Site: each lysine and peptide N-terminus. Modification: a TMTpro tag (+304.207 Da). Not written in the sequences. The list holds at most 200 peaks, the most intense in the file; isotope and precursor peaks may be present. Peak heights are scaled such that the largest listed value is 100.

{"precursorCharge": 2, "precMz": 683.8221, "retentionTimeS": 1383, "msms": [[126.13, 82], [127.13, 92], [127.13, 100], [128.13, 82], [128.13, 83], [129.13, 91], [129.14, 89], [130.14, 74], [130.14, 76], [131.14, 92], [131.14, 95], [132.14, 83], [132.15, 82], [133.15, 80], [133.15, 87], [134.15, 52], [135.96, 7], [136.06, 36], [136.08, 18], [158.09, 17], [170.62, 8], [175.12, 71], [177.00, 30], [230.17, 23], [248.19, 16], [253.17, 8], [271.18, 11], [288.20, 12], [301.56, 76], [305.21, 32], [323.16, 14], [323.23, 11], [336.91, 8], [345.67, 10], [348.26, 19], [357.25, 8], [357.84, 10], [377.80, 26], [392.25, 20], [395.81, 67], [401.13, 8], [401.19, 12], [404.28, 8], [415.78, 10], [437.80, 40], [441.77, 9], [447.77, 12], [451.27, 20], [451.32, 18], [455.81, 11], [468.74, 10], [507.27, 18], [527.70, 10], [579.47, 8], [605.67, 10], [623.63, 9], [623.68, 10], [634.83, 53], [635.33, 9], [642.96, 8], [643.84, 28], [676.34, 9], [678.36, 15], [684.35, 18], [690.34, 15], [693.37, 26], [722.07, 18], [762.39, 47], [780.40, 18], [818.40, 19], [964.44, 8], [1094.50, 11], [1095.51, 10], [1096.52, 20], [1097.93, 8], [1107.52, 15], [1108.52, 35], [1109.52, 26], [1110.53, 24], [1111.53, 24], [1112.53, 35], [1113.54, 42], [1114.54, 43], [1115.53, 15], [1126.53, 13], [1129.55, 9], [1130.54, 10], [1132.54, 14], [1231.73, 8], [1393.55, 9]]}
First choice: SDS[+79.9663]NQYIR (near certain, 99%)
PTMs: phosphorylation on S3
Monoisotopic mass: 1365.6250 Da
Matched intensity: 62%
Bonds covered: 6 of 7
Taxon: Mus musculus
Precursor neutral mass: 1365.630 Da
Order not fixed by the main ion series: N4-Q5
Fragment annotation: 127.13 [reporter ion]; 131.14 [reporter ion]; 131.14 [reporter ion]; 127.13 [reporter ion]; 129.13 [reporter ion]; 129.14 [reporter ion]; 133.15 [reporter ion]; 128.13 [reporter ion]; 132.14 [reporter ion]; 126.13 [reporter ion]; 128.13 [reporter ion]; 132.15 [reporter ion]; 133.15 [reporter ion]; 130.14 [reporter ion]; 130.14 [reporter ion]; 175.12 [y1]; 634.83 [parent-98(2+)]; 134.15 [reporter ion]; 762.39 [y6-98]; 305.21 [tag ion]; 693.37 [y5]; 392.25 [b1]; 451.27 [y3]; 818.40 [b5-98]; 136.08 [immonium Y]; 507.27 [b2]; 158.09 [y1-17]; 690.34 [b4-98]; 288.20 [y2]; 271.18 [y2-17]; 635.33 [parent-98(2+) iso1]; 676.34 [y5-17]

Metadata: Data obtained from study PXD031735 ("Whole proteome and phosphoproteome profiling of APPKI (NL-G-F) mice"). Material from Mus musculus was analysed. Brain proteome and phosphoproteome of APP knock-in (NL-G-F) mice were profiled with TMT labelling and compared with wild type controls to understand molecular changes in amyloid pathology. Sample conditions: material: brain. Protein digestion was performed with trypsin. The peptide ions were fragmented by HCD; the mass spectrometer was Q Exactive HF.